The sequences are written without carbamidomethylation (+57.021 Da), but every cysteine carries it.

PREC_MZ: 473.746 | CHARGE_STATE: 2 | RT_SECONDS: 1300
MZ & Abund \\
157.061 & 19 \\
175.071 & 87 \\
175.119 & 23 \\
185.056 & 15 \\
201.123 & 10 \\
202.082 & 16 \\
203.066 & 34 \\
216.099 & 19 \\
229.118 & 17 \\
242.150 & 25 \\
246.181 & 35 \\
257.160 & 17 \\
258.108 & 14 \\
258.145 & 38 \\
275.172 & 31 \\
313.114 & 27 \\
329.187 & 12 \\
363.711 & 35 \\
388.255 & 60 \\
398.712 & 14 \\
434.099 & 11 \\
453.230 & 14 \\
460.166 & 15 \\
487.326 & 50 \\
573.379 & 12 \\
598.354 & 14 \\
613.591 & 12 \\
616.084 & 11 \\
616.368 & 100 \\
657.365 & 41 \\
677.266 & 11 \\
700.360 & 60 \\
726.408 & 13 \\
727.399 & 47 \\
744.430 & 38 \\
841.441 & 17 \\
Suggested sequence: DSQEVLQK - 0.99
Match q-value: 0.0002
Protein: Pyrroline-5-carboxylate reductase (proC, O66553)
Protein's organism: Aquifex aeolicus
Observed mass: 945.477 Da
Stretches of unproven order: D1-S2, Q7-K8
Assignments: a2 (175.071), b2-H2O (185.056), internal EV-CO (201.123), b2 (203.066), internal SQ (216.099), internal EV (229.118), internal LQ (242.150), y2-H2O (257.160), internal QE (258.108), y2-NH3 (258.145), y2 (275.172), b3-H2O (313.114), y6-H2O++ (363.711), y3 (388.255), b4 (460.166), y4 (487.326), y5-H2O (598.354), y5 (616.368), y6-H2O (726.408), y6-NH3 (727.399), y6 (744.430)

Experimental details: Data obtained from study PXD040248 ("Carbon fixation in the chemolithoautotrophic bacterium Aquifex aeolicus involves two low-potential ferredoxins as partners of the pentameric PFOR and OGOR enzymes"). Species of origin: Aquifex aeolicus. Sample details: strain: VF5; material: cells; medium: SME mineral medium with H2/CO2 and thiosulfate; time: late exponential phase; extract: soluble fraction. Proteins were digested with trypsin. Spectra were recorded on Q Exactive using HCD fragmentation.